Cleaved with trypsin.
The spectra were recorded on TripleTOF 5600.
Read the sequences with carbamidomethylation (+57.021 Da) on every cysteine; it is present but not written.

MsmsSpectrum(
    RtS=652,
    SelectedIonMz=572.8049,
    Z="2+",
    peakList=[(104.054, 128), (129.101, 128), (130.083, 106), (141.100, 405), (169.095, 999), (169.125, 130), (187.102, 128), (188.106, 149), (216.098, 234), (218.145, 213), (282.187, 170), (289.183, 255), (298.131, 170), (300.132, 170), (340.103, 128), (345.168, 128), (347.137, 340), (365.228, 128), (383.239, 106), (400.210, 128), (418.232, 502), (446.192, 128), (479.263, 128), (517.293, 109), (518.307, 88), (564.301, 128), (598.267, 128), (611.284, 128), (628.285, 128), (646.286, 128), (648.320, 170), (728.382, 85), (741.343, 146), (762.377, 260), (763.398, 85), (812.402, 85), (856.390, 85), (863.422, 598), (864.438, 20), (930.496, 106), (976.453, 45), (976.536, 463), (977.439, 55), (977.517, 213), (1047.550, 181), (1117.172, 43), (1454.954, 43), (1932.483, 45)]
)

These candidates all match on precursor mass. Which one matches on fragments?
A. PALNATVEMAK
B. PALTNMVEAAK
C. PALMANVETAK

B, PALTNMVEAAK. The number of matched b and y ions is 4 for A, 8 for B and 4 for C.

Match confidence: almost certain
What each peak is:
| m/z | ion |
|---|---|
| 104.054 | Imm-M |
| 129.101 | y1-H2O+ |
| 141.100 | a2+ |
| 169.095 | b2+ |
| 216.098 | internal TN |
| 218.145 | y2+ |
| 282.187 | b3+ |
| 289.183 | y3+ |
| 347.137 | internal TNM |
| 400.210 | y4-H2O+ |
| 418.232 | y4+ |
| 479.263 | b5-H2O+ |
| 517.293 | y5+ |
| 564.301 | precursor-NH3++ |
| 611.284 | b6-NH3+ |
| 762.377 | y7+ |
| 863.422 | y8+ |
| 1047.550 | y10+ |